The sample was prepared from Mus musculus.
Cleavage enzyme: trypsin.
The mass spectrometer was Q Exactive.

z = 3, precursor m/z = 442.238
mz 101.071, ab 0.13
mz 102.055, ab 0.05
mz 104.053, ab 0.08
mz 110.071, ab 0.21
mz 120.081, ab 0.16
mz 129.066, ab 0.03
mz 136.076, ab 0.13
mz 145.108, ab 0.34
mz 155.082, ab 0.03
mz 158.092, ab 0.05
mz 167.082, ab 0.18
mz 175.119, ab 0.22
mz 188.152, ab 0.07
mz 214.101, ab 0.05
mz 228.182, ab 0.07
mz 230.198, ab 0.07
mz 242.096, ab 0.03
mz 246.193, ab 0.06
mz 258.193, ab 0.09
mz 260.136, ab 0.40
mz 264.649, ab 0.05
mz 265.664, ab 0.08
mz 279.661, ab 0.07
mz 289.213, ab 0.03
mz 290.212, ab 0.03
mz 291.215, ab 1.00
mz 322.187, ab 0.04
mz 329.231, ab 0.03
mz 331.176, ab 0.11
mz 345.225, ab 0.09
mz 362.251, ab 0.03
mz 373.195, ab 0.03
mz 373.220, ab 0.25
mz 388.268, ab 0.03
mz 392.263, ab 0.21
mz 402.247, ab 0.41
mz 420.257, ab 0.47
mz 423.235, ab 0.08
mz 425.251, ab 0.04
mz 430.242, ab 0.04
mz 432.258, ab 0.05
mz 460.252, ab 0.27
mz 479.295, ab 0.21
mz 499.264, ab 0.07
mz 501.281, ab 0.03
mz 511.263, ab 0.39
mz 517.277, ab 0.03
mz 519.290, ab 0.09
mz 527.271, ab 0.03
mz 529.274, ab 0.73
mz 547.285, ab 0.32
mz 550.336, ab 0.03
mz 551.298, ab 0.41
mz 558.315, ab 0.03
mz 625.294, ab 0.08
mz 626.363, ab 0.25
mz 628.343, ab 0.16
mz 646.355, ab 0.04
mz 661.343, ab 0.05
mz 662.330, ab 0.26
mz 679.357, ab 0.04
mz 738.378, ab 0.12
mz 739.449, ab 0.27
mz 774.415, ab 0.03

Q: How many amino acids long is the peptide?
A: 9 residues in total.

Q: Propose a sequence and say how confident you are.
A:
1) [iTRAQ4plex]-DLSSVQMEK[iTRAQ4plex] (0.99)

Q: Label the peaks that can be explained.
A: 291.22 y1, 529.27 b4-H2O, 420.26 y2, 551.30 y3, 402.25 y2-H2O, 260.14 b1, 145.11 whole tag, 547.29 b4, 460.25 b3, 662.33 y4-NH3, 373.22 b2, 628.34 b5-H2O, 101.07 immonium Q, 331.18 y4-H2O++, 345.23 a2, 519.29 a4, 104.05 immonium M, 432.26 a3, 102.06 immonium E, 661.34 y4-H2O, 679.36 y4, 646.36 b5, 774.42 b6

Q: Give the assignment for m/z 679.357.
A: At m/z 679.357 the ion is y4, which denotes the last 4 residues (QMEK), charge 1+.

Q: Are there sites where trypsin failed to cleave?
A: None.

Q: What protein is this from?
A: glycerol kinase (Gykl1, Q8C635), residues 478 to 486.

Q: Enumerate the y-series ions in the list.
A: y1, y2, y3 and y4.